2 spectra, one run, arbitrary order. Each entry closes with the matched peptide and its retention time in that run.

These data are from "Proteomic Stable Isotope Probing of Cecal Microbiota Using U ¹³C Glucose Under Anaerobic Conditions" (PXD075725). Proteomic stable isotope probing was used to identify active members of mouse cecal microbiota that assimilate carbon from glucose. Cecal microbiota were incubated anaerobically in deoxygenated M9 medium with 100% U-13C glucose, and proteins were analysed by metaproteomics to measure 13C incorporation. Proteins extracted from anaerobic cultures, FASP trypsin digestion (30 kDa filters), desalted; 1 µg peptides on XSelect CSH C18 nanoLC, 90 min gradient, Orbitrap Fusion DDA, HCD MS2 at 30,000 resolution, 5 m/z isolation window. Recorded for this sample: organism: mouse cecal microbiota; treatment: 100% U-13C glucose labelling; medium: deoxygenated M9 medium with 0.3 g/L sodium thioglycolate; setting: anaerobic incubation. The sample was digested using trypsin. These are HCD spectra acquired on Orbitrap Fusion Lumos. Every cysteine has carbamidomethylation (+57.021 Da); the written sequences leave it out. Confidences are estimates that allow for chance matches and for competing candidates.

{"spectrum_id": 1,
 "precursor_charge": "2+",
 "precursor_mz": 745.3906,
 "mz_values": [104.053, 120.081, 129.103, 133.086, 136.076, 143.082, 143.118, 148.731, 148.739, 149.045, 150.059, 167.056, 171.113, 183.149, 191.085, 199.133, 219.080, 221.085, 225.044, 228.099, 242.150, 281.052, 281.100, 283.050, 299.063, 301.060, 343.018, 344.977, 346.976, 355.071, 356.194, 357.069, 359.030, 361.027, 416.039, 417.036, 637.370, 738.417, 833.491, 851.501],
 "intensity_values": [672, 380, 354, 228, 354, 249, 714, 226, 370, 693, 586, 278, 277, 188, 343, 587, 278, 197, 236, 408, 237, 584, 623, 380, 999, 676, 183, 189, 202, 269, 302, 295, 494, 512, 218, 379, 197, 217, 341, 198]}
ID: GIANPIATILSAAM(ox)M, probability 98%
Matched peaks: 143.118 = a2, 104.053 = M immonium, 150.059 = y1, 833.491 = b9-H2O, 356.194 = b4, 171.113 = b2, 242.150 = b3, 738.417 = b8, 851.501 = b9, 637.370 = b7
Eluted at 83.7 min

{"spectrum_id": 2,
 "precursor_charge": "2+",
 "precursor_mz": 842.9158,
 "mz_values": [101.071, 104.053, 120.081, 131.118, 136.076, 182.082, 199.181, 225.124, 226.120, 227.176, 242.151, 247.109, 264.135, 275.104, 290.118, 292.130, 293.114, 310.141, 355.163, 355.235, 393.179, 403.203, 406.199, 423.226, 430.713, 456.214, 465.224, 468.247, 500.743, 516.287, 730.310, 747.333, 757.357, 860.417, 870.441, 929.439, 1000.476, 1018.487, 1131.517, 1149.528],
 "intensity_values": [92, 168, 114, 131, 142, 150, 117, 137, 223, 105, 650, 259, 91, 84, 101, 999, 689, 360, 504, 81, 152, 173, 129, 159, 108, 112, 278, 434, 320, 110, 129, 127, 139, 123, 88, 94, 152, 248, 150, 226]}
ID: QYTPQEISAMILQY, probability 99%
Matched peaks: 292.130 = b2, 293.114 = y2-NH3, 242.151 = int. LQ, 355.163 = int. PQE, 468.247 = int. PQEI, 310.141 = y2, 1018.487 = b9, 1149.528 = b10, 226.120 = int. PQ, 403.203 = int. ISAM, 104.053 = M immonium, 423.226 = y3, 393.179 = b3, 1000.476 = b9-H2O, 182.082 = y1, 1131.517 = b10-H2O, 136.076 = Y immonium, 730.310 = b6-NH3, 406.199 = y3-NH3, 747.333 = b6, 860.417 = b7, 199.181 = int. IL-CO, 456.214 = int. TPQE, 227.176 = int. IL, 290.118 = int. SAM, 929.439 = b8-H2O, 101.071 = a1, 264.135 = a2, 275.104 = b2-NH3, 355.235 = int. ILQ
Eluted at 78.5 min